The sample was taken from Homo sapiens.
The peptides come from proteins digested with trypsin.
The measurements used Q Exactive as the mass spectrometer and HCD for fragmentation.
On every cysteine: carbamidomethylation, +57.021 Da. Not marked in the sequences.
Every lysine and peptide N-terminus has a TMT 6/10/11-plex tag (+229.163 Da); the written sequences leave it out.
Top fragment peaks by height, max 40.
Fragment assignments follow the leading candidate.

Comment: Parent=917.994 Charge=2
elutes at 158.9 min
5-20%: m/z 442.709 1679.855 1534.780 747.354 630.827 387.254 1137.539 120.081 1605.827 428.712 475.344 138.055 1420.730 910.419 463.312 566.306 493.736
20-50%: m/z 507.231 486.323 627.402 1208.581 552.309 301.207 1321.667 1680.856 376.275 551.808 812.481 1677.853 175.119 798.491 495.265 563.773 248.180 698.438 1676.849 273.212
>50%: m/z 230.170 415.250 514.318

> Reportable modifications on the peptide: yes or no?
None.

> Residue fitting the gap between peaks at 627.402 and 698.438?
A difference of 71.036 is observed; it matches alanine (A), residue mass 71.037.

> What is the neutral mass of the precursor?
1833.973 Da, calculated as (m/z − 1.00728) × 2.

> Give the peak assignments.
y1 (175.119), y7 (910.419), y9 (1137.539), y10 (1208.581), y11 (1321.667), y12 (1420.730), y13 (1534.780), b1 (301.207), b2 (415.250), b3 (514.318), b4 (627.402), b5 (698.438), b6 (812.481), a1 (273.212), a2 (387.254), a3 (486.323), immonium F (120.081), intact tag (230.170)

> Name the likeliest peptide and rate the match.
1) ANVIANINNCLSFR, 99%

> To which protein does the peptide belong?
Tumor necrosis factor alpha-induced protein 2 (TNFAIP2, Q03169), residues 420 to 433.